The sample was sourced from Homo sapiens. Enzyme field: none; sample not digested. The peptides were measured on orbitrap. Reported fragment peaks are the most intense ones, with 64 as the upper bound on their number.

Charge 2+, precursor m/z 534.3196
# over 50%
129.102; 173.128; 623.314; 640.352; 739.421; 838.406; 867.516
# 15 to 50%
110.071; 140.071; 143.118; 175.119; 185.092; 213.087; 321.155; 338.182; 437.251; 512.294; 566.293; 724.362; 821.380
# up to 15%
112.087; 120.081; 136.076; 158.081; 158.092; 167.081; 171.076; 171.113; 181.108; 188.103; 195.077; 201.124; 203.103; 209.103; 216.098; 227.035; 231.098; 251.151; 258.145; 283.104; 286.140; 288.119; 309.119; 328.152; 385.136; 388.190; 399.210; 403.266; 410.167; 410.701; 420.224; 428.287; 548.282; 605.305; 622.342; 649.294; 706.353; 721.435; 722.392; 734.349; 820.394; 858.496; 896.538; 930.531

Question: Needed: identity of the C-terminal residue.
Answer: It is arginine (R).

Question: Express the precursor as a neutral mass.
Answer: The calculation (m/z − 1.00728) × 2 returns 1066.625 Da.

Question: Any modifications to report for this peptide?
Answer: None to report.

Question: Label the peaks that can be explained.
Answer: H immonium at 110.071, R-NH3 immonium at 112.087, y1-NH3 at 158.092, a2 at 173.128, y1 at 175.119, b2 at 201.124, int(IH) at 251.151, y3 at 399.210, b4 at 428.287, y4 at 512.294, y5-H2O at 622.342, y5 at 640.352, y6-NH3 at 722.392, y6 at 739.421, y7 at 867.516

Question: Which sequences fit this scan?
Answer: TVKVQIHSR [99%]
Another precursor seems to contribute: ETNTGEVYR, 2+, precursor 534.75. Ions: b2 at 231.098, y2 at 338.182, y3 at 437.251, y4 at 566.293, y5 at 623.314, y6 at 724.362, y7 at 838.406